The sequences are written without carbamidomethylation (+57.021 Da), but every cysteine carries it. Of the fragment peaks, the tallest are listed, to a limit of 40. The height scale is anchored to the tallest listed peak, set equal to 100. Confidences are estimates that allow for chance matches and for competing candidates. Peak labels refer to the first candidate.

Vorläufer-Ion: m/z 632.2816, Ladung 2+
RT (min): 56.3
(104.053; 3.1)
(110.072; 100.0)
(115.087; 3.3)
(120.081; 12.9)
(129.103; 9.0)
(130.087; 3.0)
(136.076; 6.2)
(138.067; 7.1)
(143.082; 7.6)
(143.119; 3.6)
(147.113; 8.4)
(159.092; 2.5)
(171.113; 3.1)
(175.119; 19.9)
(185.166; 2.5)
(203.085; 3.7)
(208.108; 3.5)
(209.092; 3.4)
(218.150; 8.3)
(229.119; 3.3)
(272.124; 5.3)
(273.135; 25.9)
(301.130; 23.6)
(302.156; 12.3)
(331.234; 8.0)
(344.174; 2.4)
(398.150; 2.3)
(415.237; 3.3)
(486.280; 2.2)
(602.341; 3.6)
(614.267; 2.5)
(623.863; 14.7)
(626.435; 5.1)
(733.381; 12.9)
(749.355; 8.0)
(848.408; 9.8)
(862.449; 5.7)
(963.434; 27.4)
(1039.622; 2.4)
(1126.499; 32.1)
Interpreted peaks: y1 +R (175.12), y5 (602.34), y6 +M (733.38), y7 +D (848.41), y8 +D (963.43), y9 +Y (1126.50), b2 +HY (301.13), y2-NH3 (344.17), b3-H2O (398.15), a2 (273.14), GL-CO internal (143.12), GL internal (171.11), MA internal (203.09), immonium M (104.05), immonium H (110.07), immonium Y (136.08), immonium W (159.09)
Possible sequences:
  HYDDMAGLWR (firm)
PTMs: none; Molecular formula: C56H78N16O16S; Explained intensity: 67%; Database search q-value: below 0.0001; Observed mass: 1262.549 Da; Residues the ladder does not order: A6-W9

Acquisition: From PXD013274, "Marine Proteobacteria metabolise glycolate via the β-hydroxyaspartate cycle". The sample originates from Paracoccus denitrificans PD1222. Sample conditions: strain: PD1222; material: cells; time: mid-exponential phase; extract: SDS lysate, tryptic peptides (SP3). Digestion of the proteins employed trypsin. Spectra from Q Exactive.